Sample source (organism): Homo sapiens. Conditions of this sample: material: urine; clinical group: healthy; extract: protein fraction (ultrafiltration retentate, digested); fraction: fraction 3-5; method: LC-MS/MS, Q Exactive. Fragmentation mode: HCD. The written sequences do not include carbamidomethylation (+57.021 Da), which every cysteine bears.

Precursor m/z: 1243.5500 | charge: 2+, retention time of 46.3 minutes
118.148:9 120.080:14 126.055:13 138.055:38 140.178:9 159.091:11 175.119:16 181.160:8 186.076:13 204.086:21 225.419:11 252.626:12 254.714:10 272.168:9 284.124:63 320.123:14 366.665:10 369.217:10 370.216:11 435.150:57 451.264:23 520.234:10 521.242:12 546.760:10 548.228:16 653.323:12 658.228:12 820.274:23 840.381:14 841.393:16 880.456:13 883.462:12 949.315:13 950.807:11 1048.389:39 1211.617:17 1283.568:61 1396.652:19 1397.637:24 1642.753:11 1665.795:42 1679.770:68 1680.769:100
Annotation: y(1) at 175.12, y(3) at 451.26, y(5) at 653.32, y(7) at 880.46, y(10) at 1283.57, y(11) at 1396.65, y(13) at 1679.77, y(13)^2+ at 840.38, b(3) at 320.12, b(4) at 435.15, b(5) at 548.23, a(5) at 520.23, immonium F at 120.08, immonium W at 159.09, y(13) isotope at 1680.77
Likeliest peptide: DGFDISGN(deam)PWICDQNLSDLYR (confidence 0.95)
Calculated mass: 2485.0856 Da
Precursor mass error: -0.1 ppm
Share of listed intensity explained: 48%
From protein: Leucine-rich alpha-2-glycoprotein (LRG1, P02750)
Location: 292-312
Organism: Homo sapiens
Observed mass: 2485.085 Da
Order not shown by the fragments: D1-F3, S6-N8, P9-W10, C12-Q14, N15-L16, S17-D18, L19-Y20